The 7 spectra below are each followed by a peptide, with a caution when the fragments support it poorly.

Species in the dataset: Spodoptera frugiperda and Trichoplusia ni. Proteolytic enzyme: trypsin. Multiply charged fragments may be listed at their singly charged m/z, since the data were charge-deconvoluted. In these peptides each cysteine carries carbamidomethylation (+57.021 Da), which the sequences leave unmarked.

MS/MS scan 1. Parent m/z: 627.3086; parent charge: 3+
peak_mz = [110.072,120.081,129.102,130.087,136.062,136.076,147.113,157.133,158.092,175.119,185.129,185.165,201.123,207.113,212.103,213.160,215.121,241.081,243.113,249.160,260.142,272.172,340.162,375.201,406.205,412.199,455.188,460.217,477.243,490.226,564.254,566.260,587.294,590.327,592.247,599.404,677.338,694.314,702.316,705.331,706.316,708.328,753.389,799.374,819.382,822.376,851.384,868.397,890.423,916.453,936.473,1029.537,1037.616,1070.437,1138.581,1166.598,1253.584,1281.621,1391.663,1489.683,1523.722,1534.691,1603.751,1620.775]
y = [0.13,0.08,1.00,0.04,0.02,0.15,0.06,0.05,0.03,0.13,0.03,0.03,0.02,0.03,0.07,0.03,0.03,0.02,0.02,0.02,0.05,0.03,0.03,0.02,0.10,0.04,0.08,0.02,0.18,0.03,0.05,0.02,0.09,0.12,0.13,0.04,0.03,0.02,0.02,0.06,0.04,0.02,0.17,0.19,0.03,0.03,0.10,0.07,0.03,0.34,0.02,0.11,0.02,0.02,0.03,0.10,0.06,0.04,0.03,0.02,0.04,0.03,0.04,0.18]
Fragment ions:
175.12 y_1 +R
406.21 y_4 +GSS
477.24 y_5 +A
590.33 y_6 +I
753.39 y_7 +Y
916.45 y_8 +Y
1029.54 y_9 +I
1166.60 y_10 +H
1281.62 y_11 +N[Deamidated]
1523.72 y_13 +NQ
1620.78 y_14 +P
260.14 b_2 +MK
851.38 b_7
158.09 y_1-17
460.22 y_5-17
1391.66 y_12-18
1603.75 y_14-17
243.11 b_2-17
157.13 int IA-28
185.13 int IA
212.10 int PN
340.16 int PNQ
455.19 int PNQN[Deamidated]
592.25 int PNQN[Deamidated]H
705.33 int PNQN[Deamidated]HI
110.07 immonium H
136.08 immonium Y
Hits: {"MKPNQN[Deamidated]HIYYIAGSSR": 0.90, "MKPN[Deamidated]QNHIYYIAGSSR": 0.05}
Modifications: deamidation on N6
Share of listed intensity explained: 51%
Bonds covered: 11 of 15
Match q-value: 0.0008
Precursor neutral mass: 1878.904 Da

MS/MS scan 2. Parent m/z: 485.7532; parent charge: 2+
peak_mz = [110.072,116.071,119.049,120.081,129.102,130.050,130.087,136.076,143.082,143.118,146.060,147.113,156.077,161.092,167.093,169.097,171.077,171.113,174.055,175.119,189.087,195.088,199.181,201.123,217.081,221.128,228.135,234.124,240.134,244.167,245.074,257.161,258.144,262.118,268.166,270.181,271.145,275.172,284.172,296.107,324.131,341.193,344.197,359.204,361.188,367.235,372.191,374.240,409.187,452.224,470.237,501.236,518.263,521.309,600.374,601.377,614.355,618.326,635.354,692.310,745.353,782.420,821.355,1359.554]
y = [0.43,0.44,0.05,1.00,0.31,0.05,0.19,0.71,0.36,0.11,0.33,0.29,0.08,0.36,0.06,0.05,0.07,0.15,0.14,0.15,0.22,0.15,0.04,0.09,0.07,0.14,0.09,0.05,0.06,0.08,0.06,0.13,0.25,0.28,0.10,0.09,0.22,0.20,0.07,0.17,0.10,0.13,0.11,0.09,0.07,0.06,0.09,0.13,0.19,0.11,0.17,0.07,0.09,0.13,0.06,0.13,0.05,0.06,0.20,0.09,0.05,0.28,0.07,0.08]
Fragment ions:
147.11 y_1 +K
275.17 y_2 +Q
374.24 y_3 +V
521.31 y_4 +F
635.35 y_5 +N
782.42 y_6 +F
189.09 b_2 +TS
129.10 y_1-18
130.09 y_1-17
257.16 y_2-18
258.14 y_2-17
618.33 y_5-17
171.08 b_2-18
161.09 a_2
361.19 int NFV
409.19 int FNF
120.08 immonium F
Hits: {"TSFNFVQK": 0.85}
Modifications: none
Share of listed intensity explained: 39%
Bonds covered: 6 of 7
Precursor neutral mass: 969.492 Da

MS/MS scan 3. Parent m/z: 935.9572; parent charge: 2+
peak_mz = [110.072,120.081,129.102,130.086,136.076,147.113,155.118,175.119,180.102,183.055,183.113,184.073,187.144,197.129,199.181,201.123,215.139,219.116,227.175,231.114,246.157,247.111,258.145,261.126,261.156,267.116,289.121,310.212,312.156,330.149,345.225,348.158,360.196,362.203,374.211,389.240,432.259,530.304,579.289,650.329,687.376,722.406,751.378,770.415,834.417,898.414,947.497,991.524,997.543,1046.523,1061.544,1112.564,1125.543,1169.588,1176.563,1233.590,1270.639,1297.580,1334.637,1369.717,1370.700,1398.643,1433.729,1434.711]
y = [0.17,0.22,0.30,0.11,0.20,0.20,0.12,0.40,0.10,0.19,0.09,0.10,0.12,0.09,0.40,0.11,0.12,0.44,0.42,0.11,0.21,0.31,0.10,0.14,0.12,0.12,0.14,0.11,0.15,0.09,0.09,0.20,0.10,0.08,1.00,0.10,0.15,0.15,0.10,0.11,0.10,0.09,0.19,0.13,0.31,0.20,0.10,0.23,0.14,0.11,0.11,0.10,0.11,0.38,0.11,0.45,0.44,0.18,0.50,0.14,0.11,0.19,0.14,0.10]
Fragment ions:
175.12 y_1 +R
246.16 y_2 +A
345.23 y_3 +V
432.26 y_4 +S
898.41 y_8
1125.54 y_10 +NI
1297.58 y_12 +GD
1398.64 y_13 +T
227.18 b_2 +LI
374.21 b_3 +M[Oxidation]
310.21 b_3-64
199.18 a_2
258.15 int VTG
330.15 int M[Oxidation]VT-18
348.16 int M[Oxidation]VT
360.20 int IM[Oxidation]V
Hits: {"LIM[Oxidation]VTGDNIM[Dioxidation]TAMSVAR": 0.65, "LIM[Oxidation]VTGDNIMTAM[Dioxidation]SVAR": 0.25}
Precursor neutral mass: 1869.900 Da

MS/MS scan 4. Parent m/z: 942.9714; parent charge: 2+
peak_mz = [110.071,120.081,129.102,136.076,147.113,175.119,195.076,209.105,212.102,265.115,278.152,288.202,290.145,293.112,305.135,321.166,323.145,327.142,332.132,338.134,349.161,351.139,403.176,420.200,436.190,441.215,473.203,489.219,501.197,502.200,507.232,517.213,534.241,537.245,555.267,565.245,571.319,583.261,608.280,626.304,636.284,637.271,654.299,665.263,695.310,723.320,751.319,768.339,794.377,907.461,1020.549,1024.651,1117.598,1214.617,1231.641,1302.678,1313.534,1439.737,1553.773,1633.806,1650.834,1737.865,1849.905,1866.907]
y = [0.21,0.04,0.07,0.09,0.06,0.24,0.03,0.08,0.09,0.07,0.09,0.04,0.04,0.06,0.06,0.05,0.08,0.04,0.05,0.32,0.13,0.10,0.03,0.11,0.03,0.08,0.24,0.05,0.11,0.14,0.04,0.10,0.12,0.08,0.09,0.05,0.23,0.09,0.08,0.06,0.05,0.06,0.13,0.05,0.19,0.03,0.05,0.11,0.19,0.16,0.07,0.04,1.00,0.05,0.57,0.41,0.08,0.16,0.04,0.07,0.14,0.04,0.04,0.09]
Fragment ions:
175.12 y_1 +R
290.15 y_2 +D
537.25 y_4 +GW[Trp->Kynurenin]
608.28 y_5 +A
695.31 y_6 +S
794.38 y_7 +V
907.46 y_8 +I
1020.55 y_9 +I
1117.60 y_10 +P
1231.64 y_11 +N
1302.68 y_12 +A
1439.74 y_13 +H
1553.77 y_14 +N
1650.83 y_15 +P
1737.87 y_16 +S
583.26 b_5
654.30 b_6 +A
768.34 b_7 +N
1214.62 y_11-17
1633.81 y_15-17
565.25 b_5-18
636.28 b_6-18
637.27 b_6-17
751.32 b_7-17
555.27 a_5
626.30 a_6
212.10 int PN
323.15 int NHA
349.16 int PNH
420.20 int PNHA
436.19 int SPNH
534.24 int PNHAN
110.07 immonium H
120.08 immonium F
Hits: {"FSPNHANPIIVSAGW[Trp->Kynurenin]DR": 0.85}
Modifications: oxidation to kynurenine on W15
Share of listed intensity explained: 66%
Bonds covered: 15 of 16
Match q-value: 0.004
Precursor neutral mass: 1883.928 Da

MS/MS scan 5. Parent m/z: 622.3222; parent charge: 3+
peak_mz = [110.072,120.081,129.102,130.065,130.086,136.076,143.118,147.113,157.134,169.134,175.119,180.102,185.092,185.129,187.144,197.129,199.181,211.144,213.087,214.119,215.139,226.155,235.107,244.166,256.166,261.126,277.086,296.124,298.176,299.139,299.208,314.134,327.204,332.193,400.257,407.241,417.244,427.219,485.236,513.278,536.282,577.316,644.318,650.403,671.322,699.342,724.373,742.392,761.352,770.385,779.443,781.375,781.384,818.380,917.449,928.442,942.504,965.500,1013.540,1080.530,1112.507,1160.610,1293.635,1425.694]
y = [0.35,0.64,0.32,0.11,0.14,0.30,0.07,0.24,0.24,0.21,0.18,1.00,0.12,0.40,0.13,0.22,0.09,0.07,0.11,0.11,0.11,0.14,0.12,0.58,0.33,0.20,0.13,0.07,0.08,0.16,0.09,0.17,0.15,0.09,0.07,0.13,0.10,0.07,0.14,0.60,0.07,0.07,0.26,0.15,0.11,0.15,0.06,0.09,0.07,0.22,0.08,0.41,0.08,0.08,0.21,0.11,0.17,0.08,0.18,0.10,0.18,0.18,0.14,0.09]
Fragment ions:
147.11 y_1 +K
244.17 y_2 +P
400.26 y_4 +GV
650.40 y_6 +HL
779.44 y_7 +E
942.50 y_8 +Y
1013.54 y_9 +A
1160.61 y_10 +F
261.13 b_2 +LM[Oxidation]
129.10 y_1-18
130.09 y_1-17
226.16 y_2-18
197.13 b_2-64
427.22 b_4-64
407.24 int HLGV
110.07 immonium H
120.08 immonium F
136.08 immonium Y
Hits: {"LM[Oxidation]ETTLFAYEHLGVPK": 0.99}
Modifications: oxidation on M2
Share of listed intensity explained: 35%
Bonds covered: 9 of 15
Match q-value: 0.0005
Precursor neutral mass: 1863.945 Da

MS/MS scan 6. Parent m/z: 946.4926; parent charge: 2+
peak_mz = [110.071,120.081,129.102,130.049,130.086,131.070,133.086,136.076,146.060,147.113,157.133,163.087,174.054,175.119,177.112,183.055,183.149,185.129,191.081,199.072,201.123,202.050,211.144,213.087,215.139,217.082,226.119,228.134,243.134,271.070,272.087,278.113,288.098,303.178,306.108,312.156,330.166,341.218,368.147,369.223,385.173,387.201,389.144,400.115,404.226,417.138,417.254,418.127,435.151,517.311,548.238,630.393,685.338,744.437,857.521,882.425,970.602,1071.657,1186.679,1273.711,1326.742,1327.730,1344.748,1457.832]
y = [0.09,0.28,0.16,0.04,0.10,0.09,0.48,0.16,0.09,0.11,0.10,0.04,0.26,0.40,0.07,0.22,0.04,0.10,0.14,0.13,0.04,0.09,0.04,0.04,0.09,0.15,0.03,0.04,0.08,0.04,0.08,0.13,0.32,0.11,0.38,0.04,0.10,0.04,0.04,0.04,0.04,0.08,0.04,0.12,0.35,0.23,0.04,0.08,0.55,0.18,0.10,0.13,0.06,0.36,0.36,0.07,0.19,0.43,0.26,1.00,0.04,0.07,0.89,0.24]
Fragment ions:
175.12 y_1 +R
303.18 y_2 +Q
404.23 y_3 +T
517.31 y_4 +L
630.39 y_5 +L
744.44 y_6 +N
857.52 y_7 +L
970.60 y_8 +L
1071.66 y_9 +T
1186.68 y_10 +D
1273.71 y_11 +S
1344.75 y_12 +A
1457.83 y_13 +L
306.11 b_2 +W[Dioxidation]S
435.15 b_3 +E
548.24 b_4 +L
387.20 y_3-17
1326.74 y_12-18
1327.73 y_12-17
288.10 b_2-18
417.14 b_3-18
191.08 a_1
278.11 a_2
157.13 int LA-28
185.13 int LA
199.07 int SE-18
215.14 int TL
217.08 int SE
228.13 int LN
243.13 int EL
312.16 int SEL-18
330.17 int SEL
341.22 int LLN
Hits: {"W[Dioxidation]SELASDTLLNLLTQR": 0.90}
Modifications: dioxidation on W1
Share of listed intensity explained: 71%
Bonds covered: 14 of 15
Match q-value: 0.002
Precursor neutral mass: 1890.971 Da

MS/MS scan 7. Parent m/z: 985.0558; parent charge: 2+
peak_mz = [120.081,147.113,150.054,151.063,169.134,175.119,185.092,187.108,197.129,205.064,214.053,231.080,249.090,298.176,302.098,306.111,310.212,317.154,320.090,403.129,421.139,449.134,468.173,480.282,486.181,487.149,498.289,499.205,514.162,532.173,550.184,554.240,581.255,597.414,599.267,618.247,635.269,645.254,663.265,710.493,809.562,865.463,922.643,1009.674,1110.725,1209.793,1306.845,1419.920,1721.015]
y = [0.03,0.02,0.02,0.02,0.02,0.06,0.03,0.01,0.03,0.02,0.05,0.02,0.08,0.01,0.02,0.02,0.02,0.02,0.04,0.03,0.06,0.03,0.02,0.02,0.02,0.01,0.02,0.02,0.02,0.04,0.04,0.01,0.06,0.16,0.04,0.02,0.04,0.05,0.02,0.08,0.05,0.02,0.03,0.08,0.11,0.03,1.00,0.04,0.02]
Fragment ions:
175.12 y_1 +R
597.41 y_5
710.49 y_6 +L
809.56 y_7 +V
922.64 y_8 +L
1009.67 y_9 +S
1110.73 y_10 +T
1209.79 y_11 +V
1306.85 y_12 +P
1419.92 y_13 +L
1721.02 y_16 +GDE
249.09 b_2 +TM[Oxidation]
306.11 b_3 +G
421.14 b_4 +D
550.18 b_5 +E
663.27 b_6 +L
185.09 b_2-64
231.08 b_2-18
403.13 b_4-18
486.18 b_5-64
532.17 b_5-18
599.27 b_6-64
645.25 b_6-18
635.27 a_6
169.13 int PV-28
197.13 int PV
205.06 int M[Oxidation]G
298.18 int PVT
302.10 int GDE
310.21 int LPV
320.09 int M[Oxidation]GD
449.13 int M[Oxidation]GDE
498.29 int PVTSL
Hits: {"TM[Oxidation]GDELPVTSLVLPVLIR": 0.99}
Modifications: oxidation on M2
Share of listed intensity explained: 86%
Bonds covered: 13 of 17
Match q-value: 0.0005
Precursor neutral mass: 1968.097 Da